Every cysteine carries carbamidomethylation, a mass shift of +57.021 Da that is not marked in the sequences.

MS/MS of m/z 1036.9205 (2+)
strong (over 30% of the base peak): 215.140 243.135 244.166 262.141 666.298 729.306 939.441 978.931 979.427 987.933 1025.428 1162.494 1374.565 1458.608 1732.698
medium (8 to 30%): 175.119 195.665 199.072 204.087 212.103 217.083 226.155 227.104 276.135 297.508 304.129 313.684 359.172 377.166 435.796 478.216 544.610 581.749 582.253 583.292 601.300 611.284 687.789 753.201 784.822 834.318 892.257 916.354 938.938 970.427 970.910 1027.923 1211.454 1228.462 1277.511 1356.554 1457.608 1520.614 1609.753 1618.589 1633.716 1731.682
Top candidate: ELFQT[Phospho]PDHTEESTTDDK (confident, 99%)
PTMs: phosphorylation on T5
Elemental formula: C83H126N21O39P
Theoretical neutral mass: 2071.8259 Da
Matched intensity: 48%
Explained peaks:
* 262.141 = y2 +DK
* 377.166 = y3 +D
* 478.216 = y4 +T
* 666.298 = y6 +ST
* 1025.428 = y9 +TEE
* 1162.494 = y10 +H
* 581.749 = y10(2+)
* 1277.511 = y11 +D
* 1374.565 = y12 +P
* 687.789 = y12(2+)
* 243.135 = b2 +EL
* 1356.554 = y12-H2O
* 1457.608 = y13-H3PO4
* 729.306 = y13-H3PO4(2+)
* 601.300 = b5-H3PO4
* 215.140 = a2
* 987.933 = p-H3PO4(2+)
* 1027.923 = p-H2O(2+)
* 199.072 = internal ES-H2O
* 217.083 = internal ES
* 276.135 = internal FQ
* 582.253 = y10(2+) 13C
* 1458.608 = y13-H3PO4 13C

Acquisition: Species listed for the study: Saccharomyces cerevisiae and Homo sapiens. Sample conditions: extract: phosphopeptides (Fe(III)-IMAC enrichment). Instrument | Orbitrap Fusion Lumos.